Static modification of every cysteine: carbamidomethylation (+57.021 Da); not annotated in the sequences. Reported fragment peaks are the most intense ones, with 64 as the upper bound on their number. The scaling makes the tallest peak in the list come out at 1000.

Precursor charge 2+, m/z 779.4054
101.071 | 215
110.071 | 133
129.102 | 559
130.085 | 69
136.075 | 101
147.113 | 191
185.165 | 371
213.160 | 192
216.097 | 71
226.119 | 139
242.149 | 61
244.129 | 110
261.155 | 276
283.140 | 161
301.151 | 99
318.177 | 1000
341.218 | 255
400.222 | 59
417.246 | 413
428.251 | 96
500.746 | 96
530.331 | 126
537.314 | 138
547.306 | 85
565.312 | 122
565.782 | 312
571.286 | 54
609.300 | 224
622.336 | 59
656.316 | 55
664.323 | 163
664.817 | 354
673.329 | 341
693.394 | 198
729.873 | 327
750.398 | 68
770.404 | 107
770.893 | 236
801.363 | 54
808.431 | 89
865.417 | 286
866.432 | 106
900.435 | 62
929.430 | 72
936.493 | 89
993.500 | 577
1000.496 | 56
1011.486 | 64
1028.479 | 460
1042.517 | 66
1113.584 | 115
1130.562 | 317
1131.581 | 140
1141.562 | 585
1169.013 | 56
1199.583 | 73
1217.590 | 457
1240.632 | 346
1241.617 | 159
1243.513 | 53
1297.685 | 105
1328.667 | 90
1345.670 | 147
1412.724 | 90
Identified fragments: 147.11 is y1 +K; 261.16 is y2 +N; 318.18 is y3 +G; 417.25 is y4 +V; 530.33 is y5 +L; 693.39 is y6 +Y; 993.50 is y9 +GQD; 1130.56 is y10 +H; 565.78 is y10++; 1217.59 is y11 +S; 609.30 is y11++; 673.33 is y12++ +Q; 729.87 is y13++ +L; 213.16 is b2 +VL; 341.22 is b3 +Q; 428.25 is b4 +S; 565.31 is b5 +H; 622.34 is b6 +G; 750.40 is b7 +Q; 865.42 is b8 +D; 1028.48 is b9 +Y; 1141.56 is b10 +L; 571.29 is b10++; 1240.63 is b11 +V; 129.10 is y1-H2O; 130.09 is y1-NH3; 244.13 is y2-NH3; 301.15 is y3-NH3; 400.22 is y4-NH3; 1199.58 is y11-H2O; 664.32 is y12-H2O++; 664.82 is y12-NH3++; 547.31 is b5-H2O; 185.17 is a2; 537.31 is a5; 770.40 is parent-H2O++; 770.89 is parent-NH3++; 216.10 is QS internal; 242.15 is LQ internal; 101.07 is immonium Q; 110.07 is immonium H; 136.08 is immonium Y
Assignment: VLQSHGQDYLVGNK
P(correct): 0.99
Mods: none
Chemical formula: C68H108N20O22
Cleavages seen: 13 of 13
Source protein: Glutathione S-transferase A3 (GSTA3, Q16772)
Protein positions: 139-152
Measured neutral mass: 1556.796 Da
Residues whose order the peaks leave open: none

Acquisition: Organism: Homo sapiens. Proteins were subjected to digestion with trypsin. The peptide ions were fragmented by HCD.